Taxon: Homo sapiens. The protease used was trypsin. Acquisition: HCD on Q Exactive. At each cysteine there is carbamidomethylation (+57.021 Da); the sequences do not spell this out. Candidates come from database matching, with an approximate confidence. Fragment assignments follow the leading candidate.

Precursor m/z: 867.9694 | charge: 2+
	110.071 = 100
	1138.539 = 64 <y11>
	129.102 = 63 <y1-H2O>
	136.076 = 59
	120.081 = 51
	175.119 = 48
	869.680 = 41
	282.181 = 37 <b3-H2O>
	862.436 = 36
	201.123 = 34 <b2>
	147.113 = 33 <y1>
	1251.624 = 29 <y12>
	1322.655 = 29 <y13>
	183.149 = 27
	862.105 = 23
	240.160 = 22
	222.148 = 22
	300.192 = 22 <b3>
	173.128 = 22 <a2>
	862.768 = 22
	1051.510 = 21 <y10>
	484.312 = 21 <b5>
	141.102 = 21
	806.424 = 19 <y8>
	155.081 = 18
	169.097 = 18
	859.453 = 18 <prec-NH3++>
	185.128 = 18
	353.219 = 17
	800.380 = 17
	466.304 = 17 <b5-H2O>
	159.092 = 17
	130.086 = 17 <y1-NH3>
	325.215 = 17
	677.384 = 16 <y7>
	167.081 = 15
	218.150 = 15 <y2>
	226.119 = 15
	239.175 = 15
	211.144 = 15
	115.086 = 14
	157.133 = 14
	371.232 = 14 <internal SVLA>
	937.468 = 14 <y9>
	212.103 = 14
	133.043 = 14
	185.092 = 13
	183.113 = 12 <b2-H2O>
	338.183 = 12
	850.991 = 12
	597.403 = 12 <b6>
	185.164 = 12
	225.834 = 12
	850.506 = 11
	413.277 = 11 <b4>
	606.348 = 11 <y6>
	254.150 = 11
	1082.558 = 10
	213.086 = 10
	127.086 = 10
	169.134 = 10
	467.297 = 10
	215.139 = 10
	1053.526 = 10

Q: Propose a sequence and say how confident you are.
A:
- LSVLAISNMEASSTLAK (0.99)